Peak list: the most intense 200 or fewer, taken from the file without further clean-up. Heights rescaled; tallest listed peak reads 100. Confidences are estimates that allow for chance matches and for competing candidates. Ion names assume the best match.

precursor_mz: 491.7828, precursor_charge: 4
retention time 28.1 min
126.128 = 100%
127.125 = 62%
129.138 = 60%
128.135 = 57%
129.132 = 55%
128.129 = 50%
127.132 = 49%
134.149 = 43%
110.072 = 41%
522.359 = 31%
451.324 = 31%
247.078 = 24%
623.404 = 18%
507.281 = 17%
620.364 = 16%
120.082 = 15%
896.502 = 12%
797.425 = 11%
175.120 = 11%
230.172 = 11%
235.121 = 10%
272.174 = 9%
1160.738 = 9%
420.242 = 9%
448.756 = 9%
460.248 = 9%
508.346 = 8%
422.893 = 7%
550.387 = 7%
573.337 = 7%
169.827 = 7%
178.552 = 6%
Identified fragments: 175.120 (y1 +R), 272.174 (y2 +P), 460.248 (y4 +ST), 573.337 (y5 +L), 797.425 (y7 +SH), 896.502 (y8 +V), 448.756 (y8++), 420.242 (b1 +(tmtpro)-D), 507.281 (b2 +S), 620.364 (b3 +L), 235.121 (int(PH)), 110.072 (imm. H), 126.128 (reporter), 127.125 (reporter), 127.132 (reporter), 128.129 (reporter), 128.135 (reporter), 129.132 (reporter), 129.138 (reporter), 134.149 (reporter)
Best candidate: (tmtpro)-DSLITPHVSHLSTPR
Match confidence: 0.90
Backbone bonds with an ion: 9 of 14
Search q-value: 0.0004
From protein: E3 SUMO-protein ligase RanBP2 (Ranbp2, Q9ERU9)
Organism: Mus musculus
Order not shown by the fragments: I4-H7, S9-H10, S12-T13

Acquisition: The sample is from Mus musculus. The sample: material: medial prefrontal cortex. Cleaved with trypsin. Source instrument: Orbitrap Fusion Lumos.